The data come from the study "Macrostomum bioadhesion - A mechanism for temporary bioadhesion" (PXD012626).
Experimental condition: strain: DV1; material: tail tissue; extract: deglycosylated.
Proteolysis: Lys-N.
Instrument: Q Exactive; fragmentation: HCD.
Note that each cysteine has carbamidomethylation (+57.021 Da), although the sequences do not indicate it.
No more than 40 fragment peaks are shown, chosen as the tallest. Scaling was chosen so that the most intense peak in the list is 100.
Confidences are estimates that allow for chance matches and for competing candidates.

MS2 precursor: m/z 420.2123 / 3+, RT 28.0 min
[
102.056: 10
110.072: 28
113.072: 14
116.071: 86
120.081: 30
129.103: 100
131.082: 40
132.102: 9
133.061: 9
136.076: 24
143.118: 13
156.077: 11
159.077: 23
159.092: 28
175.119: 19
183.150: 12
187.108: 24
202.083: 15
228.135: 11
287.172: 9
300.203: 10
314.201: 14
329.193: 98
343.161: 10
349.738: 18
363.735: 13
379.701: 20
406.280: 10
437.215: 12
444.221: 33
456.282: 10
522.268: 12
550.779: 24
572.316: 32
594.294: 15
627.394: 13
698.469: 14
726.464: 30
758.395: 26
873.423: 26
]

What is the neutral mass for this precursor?
Computed: 1257.615 Da. Method: (m/z − 1.00728) × 3.

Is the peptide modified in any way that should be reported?
No, none to report.

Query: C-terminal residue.
That is arginine (R).

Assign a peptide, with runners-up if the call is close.
ASGGLDWKDGPR (0.99)

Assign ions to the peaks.
131.082 → a2
159.077 → b2
159.092 → Imm-W
175.119 → y1
202.083 → int SGG
228.135 → int GGL
329.193 → y3
343.161 → int GGLD
379.701 → y6++
437.215 → y7++
444.221 → y4
522.268 → y9++
550.779 → y10++
572.316 → y5
594.294 → y11++
758.395 → y6
873.423 → y7

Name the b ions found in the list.
b2.

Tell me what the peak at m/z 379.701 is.
m/z 379.701 is identified as y6++, representing the last 6 residues (WKDGPR), charge 2+.